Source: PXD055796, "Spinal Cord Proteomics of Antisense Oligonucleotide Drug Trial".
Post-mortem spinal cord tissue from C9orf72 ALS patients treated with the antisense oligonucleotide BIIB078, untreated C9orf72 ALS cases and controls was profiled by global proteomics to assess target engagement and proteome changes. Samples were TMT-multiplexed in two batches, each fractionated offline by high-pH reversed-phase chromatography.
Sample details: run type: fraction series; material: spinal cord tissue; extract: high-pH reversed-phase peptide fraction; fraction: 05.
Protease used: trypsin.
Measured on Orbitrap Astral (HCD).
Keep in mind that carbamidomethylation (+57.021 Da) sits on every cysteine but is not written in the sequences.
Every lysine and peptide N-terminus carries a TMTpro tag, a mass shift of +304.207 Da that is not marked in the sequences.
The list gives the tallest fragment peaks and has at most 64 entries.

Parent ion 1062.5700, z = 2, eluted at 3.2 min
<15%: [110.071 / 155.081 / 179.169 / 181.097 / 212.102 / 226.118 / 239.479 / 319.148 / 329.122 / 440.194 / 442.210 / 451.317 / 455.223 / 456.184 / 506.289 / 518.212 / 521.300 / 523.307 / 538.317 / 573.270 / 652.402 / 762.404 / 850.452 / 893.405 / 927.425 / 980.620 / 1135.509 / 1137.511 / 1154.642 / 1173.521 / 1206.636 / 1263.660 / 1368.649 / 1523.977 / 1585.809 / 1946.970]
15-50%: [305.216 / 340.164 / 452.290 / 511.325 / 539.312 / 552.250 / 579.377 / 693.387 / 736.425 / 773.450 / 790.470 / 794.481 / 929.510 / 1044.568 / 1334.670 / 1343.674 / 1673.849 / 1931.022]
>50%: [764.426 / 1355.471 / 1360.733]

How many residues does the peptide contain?
Peptide length = 16 residues.

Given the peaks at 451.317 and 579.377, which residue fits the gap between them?
That is a gap of 128.060, so it matches glutamine (Q) (residue mass 128.059).

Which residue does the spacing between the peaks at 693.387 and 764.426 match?
The step is 71.039; alanine (A) has residue mass 71.037 and matches it.

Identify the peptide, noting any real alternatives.
1. FSPGAPGGSGSQPNQK - confident, 99%

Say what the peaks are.
155.081 [int. PG], 212.102 [int. PN], 226.118 [int. QP], 305.216 [whole tag], 340.164 [int. QPN], 451.317 [y1], 452.290 [b1], 511.325 [a2], 521.300 [b2-H2O], 539.312 [b2], 579.377 [y2], 693.387 [b4], 736.425 [a5], 764.426 [b5], 773.450 [y4-NH3], 790.470 [y4], 1044.568 [y7-H2O], 1206.636 [y9], 1263.660 [y10], 1334.670 [b12], 1343.674 [y11-NH3], 1585.809 [y14]

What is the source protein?
Zyxin (ZYX, Q15942), residues 280 to 295.

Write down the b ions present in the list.
b1, b2, b4, b5 and b12.